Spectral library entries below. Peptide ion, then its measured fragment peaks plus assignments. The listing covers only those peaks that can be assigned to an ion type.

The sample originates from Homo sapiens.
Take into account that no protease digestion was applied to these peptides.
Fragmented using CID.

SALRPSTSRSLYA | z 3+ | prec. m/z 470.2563
  131.0814|2 = a2
  159.0757|3 = b2
  253.1189|8 = y2
  357.1992|2 = b7²⁺
  399.2102|1 = y7²⁺
  491.2568|2 = y9²⁺
  569.3071|9 = y10²⁺
  578.8260|63 = b11²⁺
  616.8349|2 = y11-H2O²⁺
  625.8468|100 = y11²⁺
  651.3512|2 = b12-H2O²⁺
  660.3575|97 = b12²⁺
Reliability: almost certain

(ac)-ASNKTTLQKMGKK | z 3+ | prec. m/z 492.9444
  296.1848|3 = y5²⁺
  351.7036|5 = y6-NH3²⁺
  445.2549|7 = y4-H2O
  455.2619|10 = y12³⁺
  463.2670|15 = y4
  486.9418|100 = precursor-H2O³⁺
  517.8010|5 = y9²⁺
  581.8450|5 = y10²⁺
  591.3602|10 = y5
  638.8676|11 = y11²⁺
  656.8521|7 = b12-H2O²⁺
  665.8611|61 = b12²⁺
  673.3812|5 = y12-H2O²⁺
  673.8817|12 = y12-NH3²⁺
  682.3887|29 = y12²⁺
  702.4081|5 = y6-NH3
  719.4244|6 = y6
Reliability: almost certain

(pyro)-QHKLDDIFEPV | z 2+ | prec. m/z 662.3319
  215.1348|26 = y2
  603.7919|7 = b10²⁺
  605.3079|6 = b5
  720.3265|13 = b6
  833.4099|17 = b7
  980.4947|20 = b8
  1109.5266|100 = b9
Reliability: almost certain